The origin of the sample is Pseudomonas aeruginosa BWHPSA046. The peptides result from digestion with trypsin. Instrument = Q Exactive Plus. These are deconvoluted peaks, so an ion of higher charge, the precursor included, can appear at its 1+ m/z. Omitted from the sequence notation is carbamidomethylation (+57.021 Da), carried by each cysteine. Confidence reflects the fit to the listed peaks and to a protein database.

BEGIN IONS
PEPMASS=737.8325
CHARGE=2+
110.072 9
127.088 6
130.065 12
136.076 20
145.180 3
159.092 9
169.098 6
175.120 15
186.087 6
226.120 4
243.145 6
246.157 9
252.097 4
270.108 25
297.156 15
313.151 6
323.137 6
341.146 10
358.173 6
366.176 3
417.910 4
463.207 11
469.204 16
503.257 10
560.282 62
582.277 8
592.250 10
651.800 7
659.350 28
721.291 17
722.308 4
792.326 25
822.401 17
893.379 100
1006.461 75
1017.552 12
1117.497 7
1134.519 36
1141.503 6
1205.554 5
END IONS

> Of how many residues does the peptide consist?
13 residues in total.

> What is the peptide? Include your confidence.
DGPAQLTAEECQR (prob. 99%)

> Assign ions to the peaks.
y7 893.38, y8 1006.46, y9 1134.52, y6 792.33, b3 270.11, y5 721.29, b5 469.20, internal PAQ 297.16, y1 175.12, y3 463.21, y4 592.25, b4 341.15, y9-NH3 1117.50, y11++ 651.80, b4-H2O 323.14, a4 313.15, internal PA 169.10, y10 1205.55, internal GPA 226.12, b3-H2O 252.10

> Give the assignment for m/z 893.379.
m/z: 893.379 | Ion: y7 | Description: the last 7 residues (TAEECQR), charge 1+

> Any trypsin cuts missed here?
No missed sites.

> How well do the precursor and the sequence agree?
Taking 737.8332 as the calculated m/z, the error equals -0.9 ppm.

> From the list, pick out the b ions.
b3, b4 and b5.